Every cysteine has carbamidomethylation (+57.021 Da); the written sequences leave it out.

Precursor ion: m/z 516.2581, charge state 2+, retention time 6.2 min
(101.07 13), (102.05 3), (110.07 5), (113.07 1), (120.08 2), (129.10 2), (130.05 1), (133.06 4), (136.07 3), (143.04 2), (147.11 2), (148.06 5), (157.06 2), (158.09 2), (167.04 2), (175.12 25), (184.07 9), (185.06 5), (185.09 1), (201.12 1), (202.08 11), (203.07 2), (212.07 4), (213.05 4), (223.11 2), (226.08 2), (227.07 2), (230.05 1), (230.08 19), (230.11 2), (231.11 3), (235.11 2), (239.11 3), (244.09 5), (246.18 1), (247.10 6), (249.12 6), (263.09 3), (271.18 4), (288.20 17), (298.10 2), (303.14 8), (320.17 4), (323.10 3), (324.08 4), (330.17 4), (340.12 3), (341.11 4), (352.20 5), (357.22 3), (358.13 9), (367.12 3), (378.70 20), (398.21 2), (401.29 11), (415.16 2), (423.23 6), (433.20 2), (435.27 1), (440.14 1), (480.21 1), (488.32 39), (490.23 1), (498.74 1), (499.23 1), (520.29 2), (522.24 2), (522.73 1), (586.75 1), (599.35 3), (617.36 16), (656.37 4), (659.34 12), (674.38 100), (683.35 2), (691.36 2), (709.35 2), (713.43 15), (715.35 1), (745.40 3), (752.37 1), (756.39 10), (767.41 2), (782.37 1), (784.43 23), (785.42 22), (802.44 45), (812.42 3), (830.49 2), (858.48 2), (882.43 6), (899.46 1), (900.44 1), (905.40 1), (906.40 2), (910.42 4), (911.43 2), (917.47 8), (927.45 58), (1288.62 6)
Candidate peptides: {"NDQGESLIR": 0.99}
Molecular formula: C41H70N14O17; Calculated mass: 1030.5043 Da; Error: -2.6 ppm; Explained intensity: 57%; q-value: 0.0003; Observed mass: 1030.502 Da; Order taken from the database: none
Ions assigned:
y1 175.12
y2 288.20
y3 401.29
y4 488.32
y5 617.36
y6 674.38
y7 802.44
y8 917.47
b2 230.08
b3 358.13
b4 415.16
y1-NH3 158.09
y2-NH3 271.18
y5-H2O 599.35
y6-H2O 656.37
y7-H2O 784.43
y7-NH3 785.42
y8-H2O 899.46
y8-NH3 900.44
b2-H2O 212.07
b2-NH3 213.05
b3-H2O 340.12
b3-NH3 341.11
a2 202.08
int(SL) 201.12
int(DQ) 244.09
imm(Q) 101.07
imm(E) 102.05

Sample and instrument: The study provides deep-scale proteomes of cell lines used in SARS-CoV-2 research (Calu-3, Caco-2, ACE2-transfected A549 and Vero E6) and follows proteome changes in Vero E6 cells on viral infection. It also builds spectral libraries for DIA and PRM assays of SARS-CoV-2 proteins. Proteins were subjected to digestion with trypsin. Note that the instrument was Orbitrap Fusion Lumos.